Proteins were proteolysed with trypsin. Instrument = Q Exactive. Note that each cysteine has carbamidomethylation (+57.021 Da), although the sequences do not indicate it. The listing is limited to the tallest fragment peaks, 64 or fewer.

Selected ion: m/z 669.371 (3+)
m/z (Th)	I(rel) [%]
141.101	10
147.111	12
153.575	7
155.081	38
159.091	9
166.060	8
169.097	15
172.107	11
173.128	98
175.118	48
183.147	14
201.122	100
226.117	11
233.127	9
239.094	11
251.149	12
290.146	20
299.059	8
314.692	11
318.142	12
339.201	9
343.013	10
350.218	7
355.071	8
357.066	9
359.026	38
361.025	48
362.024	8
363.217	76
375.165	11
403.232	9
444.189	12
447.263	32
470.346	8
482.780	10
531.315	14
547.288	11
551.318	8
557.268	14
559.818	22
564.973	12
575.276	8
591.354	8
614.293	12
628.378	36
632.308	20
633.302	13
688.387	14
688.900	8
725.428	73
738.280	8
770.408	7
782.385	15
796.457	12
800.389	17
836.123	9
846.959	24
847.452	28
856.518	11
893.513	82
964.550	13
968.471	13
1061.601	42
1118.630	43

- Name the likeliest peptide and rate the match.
  SLIPGYGSLGPAPAPPKIDR - almost certain, 99%

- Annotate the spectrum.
  * 141.101 = int(PA-CO)
* 155.081 = int(PG)
* 169.097 = int(PA)
* 173.128 = a2
* 175.118 = y1
* 201.122 = b2
* 226.117 = int(GPA)
* 290.146 = y2
* 314.692 = y5²⁺
* 318.142 = int(PGY)
* 339.201 = int(LGPA)
* 363.217 = y6²⁺
* 375.165 = int(PGYG)
* 403.232 = y3
* 447.263 = y8²⁺
* 482.780 = y9²⁺
* 531.315 = y4
* 551.318 = int(PPKID)
* 559.818 = y11²⁺
* 564.973 = y17³⁺
* 575.276 = int(PGYGSL)
* 628.378 = y5
* 688.387 = y14²⁺
* 725.428 = y6
* 796.457 = y7
* 846.959 = y17²⁺
* 893.513 = y8
* 964.550 = y9
* 1061.601 = y10
* 1118.630 = y11